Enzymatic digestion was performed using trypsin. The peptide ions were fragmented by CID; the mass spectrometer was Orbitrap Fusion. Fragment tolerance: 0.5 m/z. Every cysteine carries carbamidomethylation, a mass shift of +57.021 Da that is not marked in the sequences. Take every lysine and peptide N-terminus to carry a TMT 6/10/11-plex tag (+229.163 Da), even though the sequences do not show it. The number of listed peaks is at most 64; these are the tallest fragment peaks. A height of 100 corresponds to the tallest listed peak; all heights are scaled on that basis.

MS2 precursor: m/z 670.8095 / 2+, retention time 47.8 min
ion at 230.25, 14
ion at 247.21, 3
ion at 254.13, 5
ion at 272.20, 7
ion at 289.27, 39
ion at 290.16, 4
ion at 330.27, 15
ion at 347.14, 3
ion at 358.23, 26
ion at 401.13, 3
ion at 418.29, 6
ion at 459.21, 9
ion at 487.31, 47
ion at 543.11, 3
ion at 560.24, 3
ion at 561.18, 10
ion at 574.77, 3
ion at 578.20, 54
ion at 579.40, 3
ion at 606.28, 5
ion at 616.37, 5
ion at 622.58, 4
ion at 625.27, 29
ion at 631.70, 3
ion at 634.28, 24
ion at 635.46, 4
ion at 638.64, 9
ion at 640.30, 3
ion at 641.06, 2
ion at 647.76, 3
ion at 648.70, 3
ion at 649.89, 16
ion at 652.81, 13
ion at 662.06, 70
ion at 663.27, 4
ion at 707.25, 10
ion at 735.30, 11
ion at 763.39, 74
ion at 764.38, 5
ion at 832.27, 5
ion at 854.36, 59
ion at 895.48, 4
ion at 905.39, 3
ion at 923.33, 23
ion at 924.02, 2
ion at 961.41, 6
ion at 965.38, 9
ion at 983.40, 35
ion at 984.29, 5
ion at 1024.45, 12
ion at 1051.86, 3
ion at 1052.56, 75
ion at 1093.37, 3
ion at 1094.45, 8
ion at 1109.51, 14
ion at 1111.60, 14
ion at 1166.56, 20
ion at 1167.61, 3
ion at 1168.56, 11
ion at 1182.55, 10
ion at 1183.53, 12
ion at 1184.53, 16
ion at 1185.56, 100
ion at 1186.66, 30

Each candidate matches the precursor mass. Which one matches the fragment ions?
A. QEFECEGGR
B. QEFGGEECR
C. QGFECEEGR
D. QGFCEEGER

Chosen: A (QEFECEGGR).

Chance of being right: 99%
What each peak is: 1052.56 is b6, 763.39 is b4, 662.06 is parent-H2O(2+), 854.36 is y7, 578.20 is y5, 487.31 is b2, 289.27 is y3, 983.40 is y8, 358.23 is b1, 634.28 is b3, 923.33 is b5, 1166.56 is b8, 330.27 is a1, 1109.51 is b7, 1024.45 is a6, 707.25 is y6, 561.18 is y5-NH3, 965.38 is y8-H2O, 459.21 is a2, 272.20 is y3-NH3, 418.29 is y4, 606.28 is a3, 616.37 is b3-H2O, 984.29 is y8 M+1, 764.38 is b4 M+1, 895.48 is a5, 635.46 is b3 M+1, 1167.61 is b8 M+1, 401.13 is y4-NH3, 560.24 is y5-H2O, 905.39 is b5-H2O, 579.40 is y5 M+1